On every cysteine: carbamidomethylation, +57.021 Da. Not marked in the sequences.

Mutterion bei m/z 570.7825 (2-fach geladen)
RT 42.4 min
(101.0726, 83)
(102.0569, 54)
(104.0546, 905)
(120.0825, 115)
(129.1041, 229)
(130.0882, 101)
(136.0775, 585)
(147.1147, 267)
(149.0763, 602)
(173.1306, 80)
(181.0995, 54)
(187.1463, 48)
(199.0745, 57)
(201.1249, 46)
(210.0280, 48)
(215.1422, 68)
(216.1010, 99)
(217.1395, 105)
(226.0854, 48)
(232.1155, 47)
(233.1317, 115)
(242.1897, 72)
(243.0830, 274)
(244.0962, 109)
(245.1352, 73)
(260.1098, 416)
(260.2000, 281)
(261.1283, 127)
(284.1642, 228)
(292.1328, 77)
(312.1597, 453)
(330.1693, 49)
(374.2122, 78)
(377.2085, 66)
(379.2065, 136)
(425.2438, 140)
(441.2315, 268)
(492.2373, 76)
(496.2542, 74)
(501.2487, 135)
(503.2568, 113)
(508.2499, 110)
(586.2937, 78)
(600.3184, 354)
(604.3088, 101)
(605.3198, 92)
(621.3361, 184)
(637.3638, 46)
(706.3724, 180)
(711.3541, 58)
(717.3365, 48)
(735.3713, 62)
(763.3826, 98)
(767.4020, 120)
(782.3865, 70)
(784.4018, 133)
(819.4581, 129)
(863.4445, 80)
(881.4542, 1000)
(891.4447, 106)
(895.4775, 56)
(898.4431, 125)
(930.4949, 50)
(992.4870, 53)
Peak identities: 881.4542 y7, 104.0546 imm(M), 136.0775 imm(Y), 260.1098 b2, 243.0830 b2-NH3, 441.2315 y7++, 147.1147 y1, 129.1041 y1-H2O, 621.3361 y5, 379.2065 y3, 784.4018 y6, 261.1283 y2-NH3, 503.2568 int. PYLE, 508.2499 y4, 604.3088 y5-NH3, 130.0882 y1-NH3, 101.0726 imm(Q), 863.4445 y7-H2O, 374.2122 int. PYL, 496.2542 y8-H2O++, 102.0569 imm(E), 992.4870 y8-NH3, 232.1155 a2
Peptide call: MQPYLETMK
Assignment confidence: 99%
Alternative assignments: none in contention
Monoisotopic mass: 1139.5355 Da | Precursor mass error: +13.1 ppm | Bonds covered: 6 of 8 | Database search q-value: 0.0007 | Protein's organism: Carnobacterium divergens | Order taken from the database: M1-Q2, T7-M8
Likely interfering peptide: RASEGVYQITLDTEK (3+, m/z 570.64): 377.2085 y3, 492.2373 y4, 501.2487 b5, 600.3184 b6, 605.3198 y5, 706.3724 y6, 763.3826 b7, 819.4581 y7, 891.4447 b8

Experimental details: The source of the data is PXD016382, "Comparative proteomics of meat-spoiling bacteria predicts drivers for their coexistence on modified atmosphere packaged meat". Recorded for this sample: material: bacterial cells; medium: meat simulation medium; time: exponential growth phase. The digest was prepared with trypsin. The mass spectrometer used was Q Exactive HF-X, with HCD as the fragmentation method.